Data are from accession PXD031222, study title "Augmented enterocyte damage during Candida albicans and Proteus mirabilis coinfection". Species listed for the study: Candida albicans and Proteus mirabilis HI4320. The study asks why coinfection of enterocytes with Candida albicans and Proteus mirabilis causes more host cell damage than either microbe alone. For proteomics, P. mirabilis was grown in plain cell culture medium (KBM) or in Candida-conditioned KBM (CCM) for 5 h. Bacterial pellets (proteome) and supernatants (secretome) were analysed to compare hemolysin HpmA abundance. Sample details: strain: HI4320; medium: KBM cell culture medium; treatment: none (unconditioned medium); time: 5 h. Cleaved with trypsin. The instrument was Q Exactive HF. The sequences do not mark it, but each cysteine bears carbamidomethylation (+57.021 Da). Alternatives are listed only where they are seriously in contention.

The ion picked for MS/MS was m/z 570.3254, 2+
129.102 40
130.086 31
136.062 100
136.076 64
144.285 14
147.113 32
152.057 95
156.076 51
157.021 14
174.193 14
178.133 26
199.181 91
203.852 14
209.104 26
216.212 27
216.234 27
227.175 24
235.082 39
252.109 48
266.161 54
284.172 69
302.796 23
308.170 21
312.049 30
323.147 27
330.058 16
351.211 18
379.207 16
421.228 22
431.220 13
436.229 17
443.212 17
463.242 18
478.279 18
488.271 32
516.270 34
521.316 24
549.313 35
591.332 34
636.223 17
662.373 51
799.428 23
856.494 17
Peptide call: LLNHALGHHK
Match probability: 99%
Alternatives: none in contention
Modifications: none; Formula: C51H82N18O12; Theoretical neutral mass: 1138.6360 Da; Precursor mass error: +0.3 ppm; Intensity explained: 49%; Bond coverage: 7 of 9; Protein's organism: Proteus mirabilis; Residues the ladder does not order: L6-G7
Peak assignments: 129.10 = y1-H2O+ | 130.09 = y1-NH3+ | 147.11 = y1+ | 199.18 = a2+ | 227.18 = b2+ | 266.16 = y2-H2O+ | 284.17 = y2+ | 308.17 = LGH internal | 323.15 = NHA internal | 351.21 = b7-H2O++ | 379.21 = HALG internal | 421.23 = y3+ | 436.23 = LNHA internal | 478.28 = b4+ | 488.27 = b9-H2O++ | 521.32 = a5+ | 549.31 = b5+ | 591.33 = y5+ | 662.37 = y6+ | 799.43 = y7+ | 856.49 = b8+